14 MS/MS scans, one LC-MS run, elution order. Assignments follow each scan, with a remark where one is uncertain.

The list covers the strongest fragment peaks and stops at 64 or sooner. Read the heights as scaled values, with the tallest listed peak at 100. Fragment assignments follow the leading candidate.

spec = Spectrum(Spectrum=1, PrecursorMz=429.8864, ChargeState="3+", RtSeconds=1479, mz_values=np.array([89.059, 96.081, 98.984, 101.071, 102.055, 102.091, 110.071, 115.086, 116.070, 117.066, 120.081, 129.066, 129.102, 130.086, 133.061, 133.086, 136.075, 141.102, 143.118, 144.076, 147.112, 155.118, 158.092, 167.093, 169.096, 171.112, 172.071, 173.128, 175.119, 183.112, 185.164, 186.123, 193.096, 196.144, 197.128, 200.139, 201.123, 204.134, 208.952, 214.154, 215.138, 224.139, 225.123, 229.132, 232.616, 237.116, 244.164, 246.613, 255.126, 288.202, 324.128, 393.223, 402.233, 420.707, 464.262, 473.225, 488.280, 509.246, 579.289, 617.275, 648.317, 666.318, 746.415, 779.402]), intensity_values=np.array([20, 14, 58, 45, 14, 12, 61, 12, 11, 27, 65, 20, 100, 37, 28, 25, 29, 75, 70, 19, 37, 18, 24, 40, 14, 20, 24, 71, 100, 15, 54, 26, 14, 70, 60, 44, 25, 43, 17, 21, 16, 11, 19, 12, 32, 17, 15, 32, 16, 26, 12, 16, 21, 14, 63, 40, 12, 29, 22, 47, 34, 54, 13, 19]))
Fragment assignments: immonium E = 102.055, immonium H = 110.071, immonium F = 120.081, y(1)-NH3 = 158.092, b(2)-NH3 = 169.096, y(1) = 175.119, b(2) = 186.123, b(4)-NH3 2+ = 246.613, b(4) 2+ = 255.126, y(3) = 393.223, y(4) = 464.262, b(4) = 509.246, y(5) = 579.289, y(6) = 666.318, y(7) = 779.402
Proposed peptides:
#1 KGEH[+57.0215]LSDAFAR, 45%
#2 [+57.0215]-KGEHLSDAFAR, 20%
#3 KGE[+57.0215]HLSDAFAR, 5%
Localization is not certain.

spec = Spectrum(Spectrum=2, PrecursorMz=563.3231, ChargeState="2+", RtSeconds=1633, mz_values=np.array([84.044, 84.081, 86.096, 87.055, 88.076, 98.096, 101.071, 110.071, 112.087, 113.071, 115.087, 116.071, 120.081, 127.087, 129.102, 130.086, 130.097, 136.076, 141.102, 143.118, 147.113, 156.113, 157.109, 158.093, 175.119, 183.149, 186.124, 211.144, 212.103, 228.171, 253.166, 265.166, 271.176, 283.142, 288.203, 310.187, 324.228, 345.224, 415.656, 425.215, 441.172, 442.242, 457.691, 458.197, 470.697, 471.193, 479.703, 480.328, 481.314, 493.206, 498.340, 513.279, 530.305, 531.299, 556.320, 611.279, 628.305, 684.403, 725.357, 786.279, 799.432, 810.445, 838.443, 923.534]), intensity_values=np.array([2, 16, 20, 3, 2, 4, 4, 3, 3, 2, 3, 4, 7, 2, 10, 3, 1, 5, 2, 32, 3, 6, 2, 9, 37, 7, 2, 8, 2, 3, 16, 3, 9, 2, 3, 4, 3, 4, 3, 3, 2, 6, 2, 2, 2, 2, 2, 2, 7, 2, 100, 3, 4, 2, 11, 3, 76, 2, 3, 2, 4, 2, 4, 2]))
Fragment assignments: immonium L/I = 86.096, immonium R-NH3 = 112.087, a(1) = 143.118, y(1)-H2O = 157.109, y(1)-NH3 = 158.093, y(1) = 175.119, PI-CO internal = 183.149, PI internal = 211.144, y(2)-NH3 = 271.176, y(2) = 288.203, b(2)-NH3 = 310.187, PIL internal = 324.228, b(3)-NH3 = 425.215, b(3) = 442.242, RDAD internal = 458.197, y(4)-H2O = 480.328, y(4)-NH3 = 481.314, y(4) = 498.340, b(4) = 513.279, b(5)-NH3 = 611.279, b(5) = 628.305, y(6) = 684.403, b(6) = 725.357, y(7) = 799.432, a(7) = 810.445, b(7) = 838.443
Proposed peptides:
#1 [+57.0215]-LRDADPILR, 70%

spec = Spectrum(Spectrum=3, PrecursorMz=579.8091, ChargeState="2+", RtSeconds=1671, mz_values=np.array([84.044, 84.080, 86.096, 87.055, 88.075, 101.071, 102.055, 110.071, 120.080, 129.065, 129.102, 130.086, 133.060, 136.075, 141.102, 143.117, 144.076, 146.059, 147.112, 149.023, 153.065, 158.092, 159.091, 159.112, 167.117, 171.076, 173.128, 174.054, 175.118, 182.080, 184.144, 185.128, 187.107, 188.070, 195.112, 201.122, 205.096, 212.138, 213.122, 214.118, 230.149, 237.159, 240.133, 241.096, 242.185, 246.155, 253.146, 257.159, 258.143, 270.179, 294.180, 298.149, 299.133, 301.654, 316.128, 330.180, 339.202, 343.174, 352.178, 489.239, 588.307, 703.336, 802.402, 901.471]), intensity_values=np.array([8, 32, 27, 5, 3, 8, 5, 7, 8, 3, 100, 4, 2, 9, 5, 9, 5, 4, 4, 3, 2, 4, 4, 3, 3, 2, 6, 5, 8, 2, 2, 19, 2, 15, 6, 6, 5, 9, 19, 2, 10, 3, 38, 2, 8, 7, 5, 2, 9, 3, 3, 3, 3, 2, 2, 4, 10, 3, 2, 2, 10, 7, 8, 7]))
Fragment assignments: immonium E-H2O = 84.044, immonium N = 87.055, immonium E = 102.055, a(1) = 129.102, y(1)-NH3 = 158.092, TV-CO internal = 173.128, y(1) = 175.118, TV internal = 201.122, VN internal = 214.118, a(2) = 230.149, b(2)-H2O = 240.133, y(2) = 246.155, b(2) = 258.143, b(3)-H2O = 339.202, y(4) = 489.239, y(5) = 588.307, y(6) = 703.336, y(7) = 802.402, y(8) = 901.471
Proposed peptides:
#1 [+57.0215]-VTVVDVNEAR, 70%

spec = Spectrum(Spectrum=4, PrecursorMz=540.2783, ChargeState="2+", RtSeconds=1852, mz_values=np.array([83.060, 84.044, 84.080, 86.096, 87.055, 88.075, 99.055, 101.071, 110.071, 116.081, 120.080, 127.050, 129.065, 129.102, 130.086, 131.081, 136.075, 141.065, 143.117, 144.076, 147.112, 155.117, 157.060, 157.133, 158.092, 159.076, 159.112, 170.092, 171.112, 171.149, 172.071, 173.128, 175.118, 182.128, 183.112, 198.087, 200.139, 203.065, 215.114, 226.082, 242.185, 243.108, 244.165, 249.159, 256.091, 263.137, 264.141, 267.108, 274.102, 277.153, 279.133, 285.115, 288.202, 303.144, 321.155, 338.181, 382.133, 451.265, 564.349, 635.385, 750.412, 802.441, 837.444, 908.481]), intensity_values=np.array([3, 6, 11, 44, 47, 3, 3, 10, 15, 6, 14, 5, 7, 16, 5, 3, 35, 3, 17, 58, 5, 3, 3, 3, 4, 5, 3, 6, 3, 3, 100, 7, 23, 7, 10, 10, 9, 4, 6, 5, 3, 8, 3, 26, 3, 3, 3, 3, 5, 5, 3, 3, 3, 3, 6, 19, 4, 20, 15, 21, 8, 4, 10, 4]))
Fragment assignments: immonium L/I = 86.096, a(1) = 87.055, GA-CO internal = 101.071, GA internal = 129.065, AS-CO internal = 131.081, immonium Y = 136.075, AS-H2O internal = 141.065, a(2) = 144.076, y(1)-NH3 = 158.092, AS internal = 159.076, b(2) = 172.071, y(1) = 175.118, SD internal = 203.065, a(3) = 215.114, b(3) = 243.108, LY-CO internal = 249.159, ASD-H2O internal = 256.091, ASD internal = 274.102, LY internal = 277.153, y(2)-NH3 = 321.155, y(2) = 338.181, y(3) = 451.265, y(4) = 564.349, y(5) = 635.385, y(6) = 750.412, y(7) = 837.444, y(8) = 908.481
Proposed peptides:
#1 [+57.0215]-GGASDALLYR, 70%

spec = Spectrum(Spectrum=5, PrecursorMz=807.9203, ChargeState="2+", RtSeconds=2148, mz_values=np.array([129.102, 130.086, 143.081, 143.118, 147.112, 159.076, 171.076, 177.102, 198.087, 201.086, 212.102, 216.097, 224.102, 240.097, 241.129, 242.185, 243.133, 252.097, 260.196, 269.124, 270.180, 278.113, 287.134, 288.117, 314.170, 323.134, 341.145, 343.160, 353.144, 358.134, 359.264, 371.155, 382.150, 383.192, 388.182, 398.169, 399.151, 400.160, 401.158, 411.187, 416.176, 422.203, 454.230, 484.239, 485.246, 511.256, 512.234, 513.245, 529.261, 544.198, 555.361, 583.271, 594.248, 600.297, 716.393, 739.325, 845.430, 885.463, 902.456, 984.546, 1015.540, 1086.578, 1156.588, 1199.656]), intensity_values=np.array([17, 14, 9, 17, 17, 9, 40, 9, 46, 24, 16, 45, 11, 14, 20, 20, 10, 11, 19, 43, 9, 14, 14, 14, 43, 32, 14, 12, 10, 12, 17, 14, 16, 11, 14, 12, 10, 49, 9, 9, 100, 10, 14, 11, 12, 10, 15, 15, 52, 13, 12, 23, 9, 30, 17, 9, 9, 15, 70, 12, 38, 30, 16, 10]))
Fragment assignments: y(1)-H2O = 129.102, y(1)-NH3 = 130.086, y(1) = 147.112, SA internal = 159.076, b(2)-H2O = 198.087, AE internal = 201.086, b(2) = 216.097, y(2)-H2O = 242.185, EL internal = 243.133, y(2) = 260.196, b(3)-H2O = 269.124, b(3) = 287.134, SAE internal = 288.117, AEL internal = 314.170, NEV internal = 343.160, ENN internal = 358.134, y(3) = 359.264, a(4) = 388.182, b(4)-H2O = 398.169, b(4) = 416.176, b(5) = 529.261, b(6) = 600.297, y(6) = 716.393, y(7) = 845.430, y(8) = 902.456, y(9) = 1015.540, y(10) = 1086.578, y(11) = 1199.656
Proposed peptides:
#1 [+57.0215]-ASAELALGENNEVLK, 55%

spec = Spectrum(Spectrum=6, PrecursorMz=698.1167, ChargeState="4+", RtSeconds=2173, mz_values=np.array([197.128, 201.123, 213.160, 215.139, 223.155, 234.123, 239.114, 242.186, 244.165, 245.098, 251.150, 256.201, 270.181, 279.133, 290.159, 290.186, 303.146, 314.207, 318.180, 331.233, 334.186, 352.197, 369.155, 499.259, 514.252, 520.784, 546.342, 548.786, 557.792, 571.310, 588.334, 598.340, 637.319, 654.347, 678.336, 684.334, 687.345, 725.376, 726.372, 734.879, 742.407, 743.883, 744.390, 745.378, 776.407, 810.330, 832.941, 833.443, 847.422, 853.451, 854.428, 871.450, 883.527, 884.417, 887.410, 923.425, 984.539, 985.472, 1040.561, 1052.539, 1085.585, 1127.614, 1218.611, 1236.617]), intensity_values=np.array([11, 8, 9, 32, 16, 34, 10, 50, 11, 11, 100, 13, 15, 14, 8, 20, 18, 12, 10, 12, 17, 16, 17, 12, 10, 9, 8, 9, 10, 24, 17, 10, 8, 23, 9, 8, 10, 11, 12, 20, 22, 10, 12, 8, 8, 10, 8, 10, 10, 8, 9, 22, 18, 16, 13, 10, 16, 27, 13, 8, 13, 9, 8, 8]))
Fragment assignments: a(2) = 223.155, y(2)-H2O = 242.186, b(2) = 251.150, y(3)-NH3 = 314.207, y(3) = 331.233, b(3)-H2O = 334.186, b(3) = 352.197, b(5)-H2O = 546.342, y(5)-NH3 = 571.310, y(5) = 588.334, b(13)-H2O 2+ = 734.879, b(13) 2+ = 743.883, b(13) 2+ iso1 = 744.390
Proposed peptides:
#1 IHTIVISVQHNEDITLEAM[+57.0215]QEALK, 40%

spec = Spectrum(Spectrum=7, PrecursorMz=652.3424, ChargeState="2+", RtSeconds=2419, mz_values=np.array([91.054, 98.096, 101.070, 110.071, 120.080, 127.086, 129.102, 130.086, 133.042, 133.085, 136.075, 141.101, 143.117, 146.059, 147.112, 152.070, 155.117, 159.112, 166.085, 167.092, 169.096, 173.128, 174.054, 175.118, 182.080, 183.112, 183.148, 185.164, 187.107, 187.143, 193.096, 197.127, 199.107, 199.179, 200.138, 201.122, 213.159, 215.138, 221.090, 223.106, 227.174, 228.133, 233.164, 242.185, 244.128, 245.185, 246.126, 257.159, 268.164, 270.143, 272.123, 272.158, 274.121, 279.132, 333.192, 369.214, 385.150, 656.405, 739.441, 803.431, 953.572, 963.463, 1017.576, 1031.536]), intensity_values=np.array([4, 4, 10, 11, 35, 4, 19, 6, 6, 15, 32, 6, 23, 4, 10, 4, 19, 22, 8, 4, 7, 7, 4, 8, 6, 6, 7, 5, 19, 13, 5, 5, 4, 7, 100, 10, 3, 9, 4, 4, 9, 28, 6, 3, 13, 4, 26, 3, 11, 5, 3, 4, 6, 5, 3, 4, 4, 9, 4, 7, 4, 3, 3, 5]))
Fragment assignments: immonium F = 120.080, y(1)-H2O = 129.102, y(1)-NH3 = 130.086, y(1) = 147.112, a(2) = 200.138, b(2) = 228.133, y(2) = 333.192, y(8) = 963.463
Proposed peptides:
#1 [+57.0215]-GIIFNNGPTWK, 40%

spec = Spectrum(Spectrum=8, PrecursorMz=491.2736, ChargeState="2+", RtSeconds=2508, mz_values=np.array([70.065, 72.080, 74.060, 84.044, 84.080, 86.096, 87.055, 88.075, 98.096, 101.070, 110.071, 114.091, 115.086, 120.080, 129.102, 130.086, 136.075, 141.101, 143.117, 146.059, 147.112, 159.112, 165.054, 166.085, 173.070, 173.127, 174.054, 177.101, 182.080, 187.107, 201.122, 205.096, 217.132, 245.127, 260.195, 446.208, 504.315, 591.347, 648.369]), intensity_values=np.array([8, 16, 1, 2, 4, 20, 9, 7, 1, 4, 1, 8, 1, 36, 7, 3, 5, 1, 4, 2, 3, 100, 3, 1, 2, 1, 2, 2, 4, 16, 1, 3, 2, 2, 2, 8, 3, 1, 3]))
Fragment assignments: immonium P = 70.065, immonium V = 72.080, immonium K-NH3 = 84.080, immonium L/I = 86.096, immonium F = 120.080, y(1)-H2O = 129.102, y(1)-NH3 = 130.086, y(1) = 147.112, a(2) = 159.112, FG-CO internal = 177.101, b(2) = 187.107, FG internal = 205.096, PF-CO internal = 217.132, PF internal = 245.127, y(2) = 260.195, y(4) = 504.315, y(5) = 591.347, y(6) = 648.369
Proposed peptides:
#1 SVFGSPFLK, 90%
Precursor error: -0.5 ppm
Share of listed intensity explained: 77%
Bond coverage: 6 of 8
Specificity: one end was not made by the enzyme
Residues whose order the peaks leave open: S1-V2, P6-F7

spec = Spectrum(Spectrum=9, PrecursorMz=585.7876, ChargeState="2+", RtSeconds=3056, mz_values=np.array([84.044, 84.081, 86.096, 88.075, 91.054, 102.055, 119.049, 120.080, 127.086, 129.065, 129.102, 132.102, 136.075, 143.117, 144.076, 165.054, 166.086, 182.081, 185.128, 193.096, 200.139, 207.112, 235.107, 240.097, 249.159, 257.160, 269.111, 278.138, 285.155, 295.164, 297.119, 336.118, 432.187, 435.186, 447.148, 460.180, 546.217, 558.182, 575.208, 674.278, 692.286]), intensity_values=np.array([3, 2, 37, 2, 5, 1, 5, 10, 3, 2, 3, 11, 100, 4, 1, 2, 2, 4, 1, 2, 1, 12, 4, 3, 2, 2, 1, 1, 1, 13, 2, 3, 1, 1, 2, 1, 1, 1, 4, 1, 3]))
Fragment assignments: immonium E-H2O = 84.044, immonium L/I = 86.096, a(1) = 102.055, y(1) = 132.102, immonium Y = 136.075, IA internal = 185.128, AY-CO internal = 207.112, AY internal = 235.107, b(2)-H2O = 240.097, y(2) = 295.164, b(3)-H2O = 297.119, GYD internal = 336.118, GYDV internal = 435.186, b(4)-H2O = 460.180, b(5)-H2O = 575.208, b(6)-H2O = 674.278, b(6) = 692.286
Proposed peptides:
#1 EQGYDVIAYL, 60%

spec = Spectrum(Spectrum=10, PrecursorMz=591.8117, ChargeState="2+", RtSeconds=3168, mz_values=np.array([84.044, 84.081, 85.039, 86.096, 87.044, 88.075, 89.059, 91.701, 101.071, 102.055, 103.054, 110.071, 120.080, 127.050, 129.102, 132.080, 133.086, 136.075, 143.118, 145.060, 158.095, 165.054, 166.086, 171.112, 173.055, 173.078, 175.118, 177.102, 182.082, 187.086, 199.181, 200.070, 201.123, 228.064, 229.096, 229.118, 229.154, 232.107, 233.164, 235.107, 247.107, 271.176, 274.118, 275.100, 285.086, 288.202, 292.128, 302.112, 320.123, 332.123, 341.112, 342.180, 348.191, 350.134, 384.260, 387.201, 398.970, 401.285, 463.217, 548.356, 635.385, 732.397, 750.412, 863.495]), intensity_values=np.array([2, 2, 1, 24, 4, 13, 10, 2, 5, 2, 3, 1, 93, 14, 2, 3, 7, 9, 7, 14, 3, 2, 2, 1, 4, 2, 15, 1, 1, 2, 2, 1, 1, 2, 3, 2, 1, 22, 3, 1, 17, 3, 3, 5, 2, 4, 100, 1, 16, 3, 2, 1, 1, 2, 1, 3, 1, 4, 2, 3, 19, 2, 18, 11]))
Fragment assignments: immonium L/I = 86.096, immonium F = 120.080, a(1) = 145.060, b(1) = 173.055, y(1) = 175.118, ID-CO internal = 201.123, ID internal = 229.118, SF internal = 235.107, y(2)-NH3 = 271.176, y(2) = 288.202, a(2) = 292.128, b(2)-H2O = 302.112, b(2) = 320.123, DSF-H2O internal = 332.123, SFL internal = 348.191, DSF internal = 350.134, y(3)-NH3 = 384.260, y(3) = 401.285, FIDS internal = 463.217, y(4) = 548.356, y(5) = 635.385, y(6)-H2O = 732.397, y(6) = 750.412, y(7) = 863.495
Proposed peptides:
#1 [+57.0215]-DFIDSFLIR, 85%
Precursor error: +0.7 ppm
Share of listed intensity explained: 67%
Bond coverage: 8 of 8
Residues whose order the peaks leave open: none

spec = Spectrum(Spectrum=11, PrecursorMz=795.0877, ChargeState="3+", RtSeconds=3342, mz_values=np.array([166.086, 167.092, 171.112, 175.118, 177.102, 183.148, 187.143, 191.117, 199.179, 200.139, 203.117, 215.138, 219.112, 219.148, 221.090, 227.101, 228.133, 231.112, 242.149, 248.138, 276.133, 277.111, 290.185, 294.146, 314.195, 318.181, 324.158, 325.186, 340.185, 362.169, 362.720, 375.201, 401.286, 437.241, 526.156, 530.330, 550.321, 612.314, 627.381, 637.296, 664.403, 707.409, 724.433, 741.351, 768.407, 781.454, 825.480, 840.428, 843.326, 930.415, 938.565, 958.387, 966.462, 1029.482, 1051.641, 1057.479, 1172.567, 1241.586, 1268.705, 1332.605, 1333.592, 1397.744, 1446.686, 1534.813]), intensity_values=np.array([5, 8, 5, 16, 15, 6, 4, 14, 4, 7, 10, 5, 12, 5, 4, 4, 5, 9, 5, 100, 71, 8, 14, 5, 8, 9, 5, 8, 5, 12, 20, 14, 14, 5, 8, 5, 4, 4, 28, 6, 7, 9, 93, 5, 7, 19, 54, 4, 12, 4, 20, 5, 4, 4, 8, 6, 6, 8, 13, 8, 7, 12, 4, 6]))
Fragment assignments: y(1) = 175.118, IT-CO internal = 187.143, IT internal = 215.138, PE internal = 227.101, a(2) = 248.138, b(2) = 276.133, y(5) 2+ = 314.195, PEL internal = 340.185, VFD internal = 362.169, y(6) 2+ = 362.720, b(3) = 375.201, y(3) = 401.286, PPEL internal = 437.241, y(4) = 530.330, PPELL internal = 550.321, y(5) = 627.381, b(5) = 637.296, y(6)-NH3 = 707.409, y(6) = 724.433, y(7) = 825.480, y(8) = 938.565, y(9) = 1051.641, b(10) = 1172.567, y(11) = 1268.705, b(11) = 1332.605, y(12) = 1397.744, y(13) = 1534.813
Proposed peptides:
#1 [+57.0215]-AFVFDVLHEGC[+57.0215]LITPPELLR, 70%

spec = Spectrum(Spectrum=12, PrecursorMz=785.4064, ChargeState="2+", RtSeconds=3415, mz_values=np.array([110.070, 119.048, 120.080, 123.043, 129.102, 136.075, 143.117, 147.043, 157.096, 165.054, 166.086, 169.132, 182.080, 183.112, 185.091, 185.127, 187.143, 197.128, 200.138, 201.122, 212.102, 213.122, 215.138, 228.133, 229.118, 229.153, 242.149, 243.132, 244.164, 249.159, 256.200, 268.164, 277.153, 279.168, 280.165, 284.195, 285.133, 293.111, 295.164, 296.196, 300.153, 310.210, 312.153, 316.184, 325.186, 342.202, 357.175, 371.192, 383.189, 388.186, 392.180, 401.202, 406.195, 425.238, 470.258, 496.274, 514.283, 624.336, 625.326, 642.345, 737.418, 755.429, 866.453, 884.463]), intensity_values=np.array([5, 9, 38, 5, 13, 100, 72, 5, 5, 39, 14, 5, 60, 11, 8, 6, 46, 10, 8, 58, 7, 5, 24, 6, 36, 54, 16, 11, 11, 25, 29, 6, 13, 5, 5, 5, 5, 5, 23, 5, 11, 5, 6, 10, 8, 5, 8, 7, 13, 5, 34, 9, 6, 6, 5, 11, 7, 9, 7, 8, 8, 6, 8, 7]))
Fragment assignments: immonium Y = 136.075, y(1) = 182.080, a(2) = 187.143, b(2)-H2O = 197.128, b(2) = 215.138, b(3)-H2O = 268.164, y(2)-H2O = 277.153, y(2) = 295.164, LAD internal = 300.153, LDL internal = 342.202, DLQ internal = 357.175, QLE internal = 371.192, b(4)-H2O = 383.189, LEY-H2O internal = 388.186, y(3)-H2O = 392.180, b(4) = 401.202, LEY internal = 406.195, DLQL internal = 470.258, b(5)-H2O = 496.274, b(5) = 514.283, b(6)-H2O = 624.336, b(6)-NH3 = 625.326, b(6) = 642.345, b(7)-H2O = 737.418, b(7) = 755.429, b(8)-H2O = 866.453, b(8) = 884.463
Proposed peptides:
#1 TLADLQLEYLDLY, 99%
Precursor error: +0.5 ppm
Share of listed intensity explained: 45%
Bond coverage: 8 of 12
Specificity: one end was not made by the enzyme
Residues whose order the peaks leave open: T1-L2, A3-D4, Y9-D11

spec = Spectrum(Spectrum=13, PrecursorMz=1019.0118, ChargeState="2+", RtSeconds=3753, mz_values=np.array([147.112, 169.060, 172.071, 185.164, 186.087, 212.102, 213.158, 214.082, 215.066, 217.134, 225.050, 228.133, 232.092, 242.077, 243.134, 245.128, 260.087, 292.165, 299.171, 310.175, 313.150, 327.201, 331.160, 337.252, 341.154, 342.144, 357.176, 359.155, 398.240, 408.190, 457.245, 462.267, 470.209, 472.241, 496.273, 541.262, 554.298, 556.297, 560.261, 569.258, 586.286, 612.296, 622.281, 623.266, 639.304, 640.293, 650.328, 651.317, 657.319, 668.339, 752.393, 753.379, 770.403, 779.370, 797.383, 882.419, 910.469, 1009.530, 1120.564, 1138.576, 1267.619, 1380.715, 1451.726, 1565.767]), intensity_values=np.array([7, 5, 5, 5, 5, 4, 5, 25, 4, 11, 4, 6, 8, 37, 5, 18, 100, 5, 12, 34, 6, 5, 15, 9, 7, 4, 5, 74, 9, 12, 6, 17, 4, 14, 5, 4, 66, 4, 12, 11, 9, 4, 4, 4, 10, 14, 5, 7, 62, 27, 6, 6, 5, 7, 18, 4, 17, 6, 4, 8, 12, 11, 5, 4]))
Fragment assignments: y(1) = 147.112, VL-CO internal = 185.164, NA internal = 186.087, NP internal = 212.102, VL internal = 213.158, PF-CO internal = 217.134, LN internal = 228.133, a(2) = 232.092, b(2)-H2O = 242.077, LE internal = 243.134, PF internal = 245.128, b(2) = 260.087, y(2)-H2O = 292.165, LNA internal = 299.171, y(2) = 310.175, VLN internal = 327.201, a(3) = 331.160, IEN internal = 357.176, b(3) = 359.155, VLNA internal = 398.240, PFY internal = 408.190, y(3) = 457.245, b(4) = 472.241, y(8)-H2O 2+ = 496.273, y(4) = 554.298, b(5)-NH3 = 569.258, b(5) = 586.286, b(6)-H2O = 639.304, b(6)-NH3 = 640.293, y(5)-NH3 = 651.317, b(6) = 657.319, y(5) = 668.339, b(7)-H2O = 752.393, b(7)-NH3 = 753.379, b(7) = 770.403, y(6)-H2O = 779.370, y(6) = 797.383, b(8)-NH3 = 882.419, y(7) = 910.469, y(8) = 1009.530, y(9)-H2O = 1120.564, y(9) = 1138.576, y(10) = 1267.619, y(11) = 1380.715, y(12) = 1451.726, y(13) = 1565.767
Proposed peptides:
#1 [+57.0215]-SDVLNALEEVIENPFYK, 75%

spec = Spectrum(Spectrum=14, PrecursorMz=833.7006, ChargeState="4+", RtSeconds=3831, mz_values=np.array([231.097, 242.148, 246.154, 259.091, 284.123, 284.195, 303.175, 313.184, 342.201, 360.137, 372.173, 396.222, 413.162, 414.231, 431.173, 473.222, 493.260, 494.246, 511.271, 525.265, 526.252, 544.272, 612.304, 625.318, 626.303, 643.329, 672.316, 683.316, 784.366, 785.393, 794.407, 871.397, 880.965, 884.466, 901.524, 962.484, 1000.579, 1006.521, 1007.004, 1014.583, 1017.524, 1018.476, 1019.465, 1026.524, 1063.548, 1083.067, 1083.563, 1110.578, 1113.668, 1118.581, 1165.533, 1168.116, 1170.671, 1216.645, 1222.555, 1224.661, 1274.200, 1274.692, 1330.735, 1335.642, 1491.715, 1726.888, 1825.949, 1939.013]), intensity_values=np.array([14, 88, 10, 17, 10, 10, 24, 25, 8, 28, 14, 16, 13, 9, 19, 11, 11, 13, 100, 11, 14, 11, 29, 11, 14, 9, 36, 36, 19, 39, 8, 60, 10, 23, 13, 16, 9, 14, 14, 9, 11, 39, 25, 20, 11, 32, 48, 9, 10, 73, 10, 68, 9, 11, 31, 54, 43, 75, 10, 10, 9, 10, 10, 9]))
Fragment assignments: TE internal = 231.097, b(2) = 242.148, y(2) = 246.154, EE internal = 259.091, IVA internal = 284.195, b(3) = 313.184, EIV internal = 342.201, TEE internal = 360.137, EEI internal = 372.173, b(4)-H2O = 396.222, b(4) = 414.231, ATEE internal = 431.173, TEEI internal = 473.222, y(4)-H2O = 493.260, y(4)-NH3 = 494.246, y(4) = 511.271, b(5)-H2O = 525.265, y(5) = 626.303, b(6) = 672.316, y(6) = 683.316, y(7) = 784.366, b(7) = 785.393, y(15)-NH3 2+ = 794.407, y(8) = 871.397, y(16) 2+ = 880.965, b(8) = 884.466, y(17) 2+ = 962.484, y(18)-H2O 2+ = 1017.524, y(9) = 1018.476, y(18) 2+ = 1026.524, y(19) 2+ = 1083.067, y(19) 2+ iso1 = 1083.563, y(20) 2+ = 1118.581, y(10) = 1165.533, y(21) 2+ = 1168.116, y(11) = 1222.555, y(22) 2+ = 1224.661, y(23) 2+ = 1274.200, b(23) 2+ = 1274.692, y(24) 2+ = 1330.735, y(12) = 1335.642, y(14) = 1491.715
Proposed peptides:
#1 [+57.0215]-LAATEEIVIVAIQYRLGVLGFFSTGDQHAR, 75%

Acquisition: The sample: genotype: wild type. The digest was prepared with trypsin. Fragmentation was done with HCD.